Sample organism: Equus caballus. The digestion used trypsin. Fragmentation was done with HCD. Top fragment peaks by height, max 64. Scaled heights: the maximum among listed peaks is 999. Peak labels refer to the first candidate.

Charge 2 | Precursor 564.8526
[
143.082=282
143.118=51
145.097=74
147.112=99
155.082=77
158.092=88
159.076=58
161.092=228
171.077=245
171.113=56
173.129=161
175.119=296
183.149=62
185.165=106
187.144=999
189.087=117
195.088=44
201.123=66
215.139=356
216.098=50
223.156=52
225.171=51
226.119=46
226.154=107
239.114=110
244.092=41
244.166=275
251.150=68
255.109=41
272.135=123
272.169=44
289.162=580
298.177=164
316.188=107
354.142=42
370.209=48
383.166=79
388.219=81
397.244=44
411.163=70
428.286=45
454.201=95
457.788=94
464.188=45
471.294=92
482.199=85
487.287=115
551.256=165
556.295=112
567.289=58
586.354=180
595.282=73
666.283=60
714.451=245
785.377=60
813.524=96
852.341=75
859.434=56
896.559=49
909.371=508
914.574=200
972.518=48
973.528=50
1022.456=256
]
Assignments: y1 = 147.112, y2 = 244.166, y4 = 388.219, y5 = 487.287, y6 = 586.354, y7 = 714.451, y8 = 813.524, y9 = 914.574, y9(2+) = 457.788, b2 = 215.139, b3 = 316.188, y2-H2O = 226.154, y4-H2O = 370.209, y9-H2O = 896.559, b3-H2O = 298.177, b4-H2O = 397.244, a2 = 187.144, internal TVKV = 428.286
Proposed peptide: TLTVKVVGSPK - 0.99
PTMs: none
Bond coverage: 8 of 10
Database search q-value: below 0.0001
Precursor neutral mass: 1127.691 Da
Order not shown by the fragments: T1-L2, G8-S9